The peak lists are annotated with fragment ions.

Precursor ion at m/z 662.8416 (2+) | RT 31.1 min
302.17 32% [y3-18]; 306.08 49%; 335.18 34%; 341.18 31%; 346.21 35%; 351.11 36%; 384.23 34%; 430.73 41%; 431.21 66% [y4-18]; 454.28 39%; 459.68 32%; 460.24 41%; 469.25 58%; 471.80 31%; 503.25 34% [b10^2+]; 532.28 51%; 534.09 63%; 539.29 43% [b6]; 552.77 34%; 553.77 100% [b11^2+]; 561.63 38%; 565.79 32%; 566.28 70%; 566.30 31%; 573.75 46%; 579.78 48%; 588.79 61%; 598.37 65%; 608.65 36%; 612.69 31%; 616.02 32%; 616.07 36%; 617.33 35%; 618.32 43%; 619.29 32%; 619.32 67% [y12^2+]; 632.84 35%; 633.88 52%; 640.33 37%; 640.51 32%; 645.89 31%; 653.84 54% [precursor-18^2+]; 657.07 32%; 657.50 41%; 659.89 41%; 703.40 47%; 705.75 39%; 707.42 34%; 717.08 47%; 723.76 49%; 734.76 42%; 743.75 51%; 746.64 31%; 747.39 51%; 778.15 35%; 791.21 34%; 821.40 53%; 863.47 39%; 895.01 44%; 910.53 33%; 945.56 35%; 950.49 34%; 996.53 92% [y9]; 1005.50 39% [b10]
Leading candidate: SPGSPLHSLETSL
Probability correct: 85%
Other possibilities: SPGSPIHSLETSL (prob. 5%)
The I/L forms fit the peaks equally well.
Elemental formula: C57H93N15O21
Precursor error: +1.2 ppm
Intensity explained: 19%
Bonds covered: 5 of 12
Measured neutral mass: 1323.669 Da

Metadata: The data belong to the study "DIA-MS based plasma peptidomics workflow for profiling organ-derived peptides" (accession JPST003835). Biological source: Mus musculus. Sample details: material: kidney; extract: endogenous peptide extract. Note that the peptides were measured with no protease digestion. The experiment used timsTOF HT as its mass spectrometer.